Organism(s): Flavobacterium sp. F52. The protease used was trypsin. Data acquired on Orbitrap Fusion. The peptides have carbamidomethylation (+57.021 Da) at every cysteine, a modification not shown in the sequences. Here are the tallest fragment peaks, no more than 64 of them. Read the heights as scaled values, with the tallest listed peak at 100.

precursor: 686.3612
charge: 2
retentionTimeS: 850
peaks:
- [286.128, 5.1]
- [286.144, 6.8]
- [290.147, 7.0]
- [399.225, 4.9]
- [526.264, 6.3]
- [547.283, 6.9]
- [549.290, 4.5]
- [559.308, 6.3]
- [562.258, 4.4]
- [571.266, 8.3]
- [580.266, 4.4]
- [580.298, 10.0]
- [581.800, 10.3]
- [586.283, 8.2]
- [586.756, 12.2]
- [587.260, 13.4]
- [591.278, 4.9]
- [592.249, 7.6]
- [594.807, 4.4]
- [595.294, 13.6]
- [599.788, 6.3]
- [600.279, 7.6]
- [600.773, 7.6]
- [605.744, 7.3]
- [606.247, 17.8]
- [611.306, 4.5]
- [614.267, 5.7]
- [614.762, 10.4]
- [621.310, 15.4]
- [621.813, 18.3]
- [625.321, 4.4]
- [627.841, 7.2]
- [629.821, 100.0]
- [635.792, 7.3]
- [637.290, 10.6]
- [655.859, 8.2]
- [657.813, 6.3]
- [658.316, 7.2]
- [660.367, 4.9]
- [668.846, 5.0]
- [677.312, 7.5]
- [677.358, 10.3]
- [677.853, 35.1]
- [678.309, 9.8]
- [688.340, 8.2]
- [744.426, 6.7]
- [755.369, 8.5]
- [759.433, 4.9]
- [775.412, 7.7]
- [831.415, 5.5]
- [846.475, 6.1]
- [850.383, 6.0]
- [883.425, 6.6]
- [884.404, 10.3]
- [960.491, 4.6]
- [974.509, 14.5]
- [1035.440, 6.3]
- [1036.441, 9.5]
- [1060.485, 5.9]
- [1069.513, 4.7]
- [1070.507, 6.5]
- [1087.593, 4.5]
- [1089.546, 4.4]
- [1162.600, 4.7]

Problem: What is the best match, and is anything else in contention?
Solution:
- IPSNNSVIKEDR | 99%

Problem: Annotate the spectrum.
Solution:
- y2 +DR, 290.147
- y4 +KE, 547.283
- y5 +I, 660.367
- y6 +V, 759.433
- y7 +S, 846.475
- y11²⁺, 629.821
- b5, 526.264
- y11-NH3²⁺, 621.310
- p-H2O²⁺, 677.358
- p-NH3²⁺, 677.853
- y11-NH3²⁺ 13C, 621.813

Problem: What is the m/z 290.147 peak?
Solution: m/z 290.147 is labelled y2, which refers to the last 2 residues (DR), charge 1+.

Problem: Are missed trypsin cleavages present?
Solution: 1 skipped, after K9.